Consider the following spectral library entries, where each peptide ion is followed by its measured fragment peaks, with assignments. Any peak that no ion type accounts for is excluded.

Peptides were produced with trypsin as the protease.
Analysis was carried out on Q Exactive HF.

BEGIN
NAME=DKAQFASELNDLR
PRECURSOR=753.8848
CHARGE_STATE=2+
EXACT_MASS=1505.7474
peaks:
120.081;104 (immonium F) / 158.092;61 (y1-NH3) / 175.119;382 (y1) / 200.103;164 (int. AQ)
226.119;432 (b2-H2O) / 228.135;172 (int. LN) / 244.130;326 (b2) / 288.204;1000 (y2)
297.156;268 (b3-H2O) / 315.167;249 (b3) / 347.172;75 (int. AQF) / 426.199;84 (b4-NH3)
443.227;80 (b4) / 517.272;59 (y4) / 630.361;101 (y5) / 759.401;81 (y6)
846.431;232 (y7) / 917.470;296 (y8) / 1064.538;260 (y9) / 1192.588;95 (y10)
1263.638;110 (y11)
END
P(correct): 0.99

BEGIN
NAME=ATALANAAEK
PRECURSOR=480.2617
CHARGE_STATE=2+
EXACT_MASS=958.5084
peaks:
74.061;194 (immonium T) / 84.045;49 (immonium E-H2O) / 84.081;156 (immonium K-NH3) / 86.097;491 (immonium L/I)
102.055;43 (immonium E) / 129.102;191 (y1-H2O) / 130.086;88 (y1-NH3) / 145.097;1000 (a2)
147.113;162 (y1) / 155.082;684 (b2-H2O) / 157.134;284 (int. AL-CO) / 173.092;710 (b2)
185.129;165 (int. AL) / 186.087;65 (int. AN) / 226.119;747 (b3-H2O) / 244.129;188 (b3)
256.164;45 (int. ALA) / 257.125;150 (int. ANA) / 258.145;73 (y2-H2O) / 276.156;127 (y2)
299.171;60 (int. LAN) / 328.161;79 (int. ANAA) / 347.193;176 (y3) / 358.700;66 (y7(2+))
370.207;63 (int. ALAN) / 418.230;107 (y4) / 515.247;38 (y5-NH3) / 532.272;209 (y5)
603.310;793 (y6) / 716.394;478 (y7) / 787.432;513 (y8) / 888.480;40 (y9)
END
P(correct): 0.99

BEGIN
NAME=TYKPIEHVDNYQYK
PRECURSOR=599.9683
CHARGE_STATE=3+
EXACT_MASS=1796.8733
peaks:
129.103;1000 (y1-H2O) / 130.087;111 (y1-NH3) / 136.076;356 (immonium Y) / 147.113;163 (y1)
183.150;181 (int. PI-CO) / 211.145;96 (int. PI) / 230.077;36 (int. DN) / 237.123;732 (a2)
249.099;38 (int. EH-H2O) / 265.119;79 (b2) / 267.108;60 (int. EH) / 292.129;40 (int. YQ)
292.166;92 (y2-H2O) / 310.176;168 (y2) / 340.188;67 (int. PIE) / 420.224;27 (y3-H2O)
421.213;33 (y3-NH3) / 435.229;47 (b7(2+)) / 438.236;40 (y3) / 468.283;31 (int. KPIE)
477.248;65 (int. PIEH) / 511.931;27 (y12(3+)) / 533.751;77 (y8(2+)) / 576.315;41 (int. PIEHV)
589.271;31 (y9-H2O(2+)) / 598.272;49 (y9(2+)) / 654.821;42 (y10(2+)) / 691.340;44 (int. PIEHVD)
694.831;40 (y11-NH3(2+)) / 703.343;293 (y11(2+)) / 715.345;63 (y5) / 732.395;54 (b6)
767.390;128 (y12(2+)) / 830.370;164 (y6) / 929.437;87 (y7) / 1066.496;97 (y8)
1195.538;73 (y9)
END
P(correct): 0.99

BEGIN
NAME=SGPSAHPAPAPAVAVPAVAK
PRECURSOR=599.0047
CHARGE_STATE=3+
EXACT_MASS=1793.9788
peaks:
129.103;230 (y1-H2O) / 130.087;83 (y1-NH3) / 141.103;355 (int. PA-CO) / 143.118;120 (int. AV-CO)
145.061;54 (b2) / 147.113;165 (y1) / 169.098;755 (int. PA) / 171.113;133 (int. AV)
201.124;41 (y2-NH3) / 218.150;194 (y2) / 240.135;47 (int. APA) / 242.150;77 (int. AVA)
268.166;463 (int. PAV) / 306.158;42 (int. AHP) / 317.219;156 (y3) / 337.188;68 (int. PAPA)
339.204;383 (int. APAV) / 353.171;60 (b8(2+)) / 367.235;45 (int. VAVP) / 393.189;53 (int. PSAH)
401.696;76 (b9(2+)) / 437.217;185 (b10(2+)) / 438.272;186 (int. PAVAV) / 461.791;156 (y10(2+))
485.310;1000 (y5) / 485.742;185 (b11(2+)) / 509.246;95 (a6) / 519.232;98 (b6-H2O)
521.261;153 (b12(2+)) / 537.244;297 (b6) / 561.283;70 (int. PSAHPA) / 584.379;222 (y6)
634.294;44 (b7) / 655.415;450 (y7) / 705.332;228 (b8) / 754.484;298 (y8)
825.524;199 (y9) / 845.429;139 (a10) / 873.426;953 (b10) / 922.579;80 (y10)
1013.521;58 (a12) / 1041.514;297 (b12)
END
P(correct): 0.99

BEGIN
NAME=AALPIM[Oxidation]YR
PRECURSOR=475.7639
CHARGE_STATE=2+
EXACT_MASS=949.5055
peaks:
70.066;200 (immonium P) / 86.097;1000 (immonium L/I) / 104.053;22 (immonium M) / 115.087;64 (a2)
136.076;75 (immonium Y) / 143.082;109 (b2) / 158.093;16 (y1-NH3) / 175.119;132 (y1)
316.183;50 (y5-CH4SO(2+)) / 348.182;151 (y5(2+)) / 421.221;33 (y3-CH4SO) / 485.219;35 (y3)
534.308;19 (y4-CH4SO) / 598.304;39 (y4) / 631.359;184 (y5-CH4SO) / 695.355;107 (y5)
END
P(correct): 0.98